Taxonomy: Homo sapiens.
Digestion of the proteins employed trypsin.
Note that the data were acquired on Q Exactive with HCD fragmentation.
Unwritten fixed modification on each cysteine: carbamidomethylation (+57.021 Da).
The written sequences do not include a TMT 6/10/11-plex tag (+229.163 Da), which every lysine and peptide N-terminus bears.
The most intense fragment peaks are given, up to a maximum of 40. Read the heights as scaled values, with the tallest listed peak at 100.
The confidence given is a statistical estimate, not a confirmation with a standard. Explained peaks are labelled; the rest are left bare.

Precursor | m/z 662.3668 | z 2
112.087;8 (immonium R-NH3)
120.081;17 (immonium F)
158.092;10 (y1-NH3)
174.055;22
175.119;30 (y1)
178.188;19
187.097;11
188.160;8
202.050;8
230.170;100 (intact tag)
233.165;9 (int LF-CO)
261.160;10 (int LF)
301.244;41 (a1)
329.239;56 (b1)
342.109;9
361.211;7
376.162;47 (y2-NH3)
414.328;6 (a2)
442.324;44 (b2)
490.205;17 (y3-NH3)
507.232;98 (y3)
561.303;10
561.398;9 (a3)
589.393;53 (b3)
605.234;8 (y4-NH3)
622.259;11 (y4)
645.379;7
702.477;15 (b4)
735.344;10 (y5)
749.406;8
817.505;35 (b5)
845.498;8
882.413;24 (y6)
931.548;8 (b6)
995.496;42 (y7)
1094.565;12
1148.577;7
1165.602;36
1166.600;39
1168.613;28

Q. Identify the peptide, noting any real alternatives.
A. VLFIDNW(+31.99)R, 90%

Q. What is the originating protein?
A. Trimethyllysine dioxygenase, mitochondrial (TMLHE, Q9NVH6), residues 379 to 386.

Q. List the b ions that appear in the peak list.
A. b1, b2, b3, b4, b5 and b6.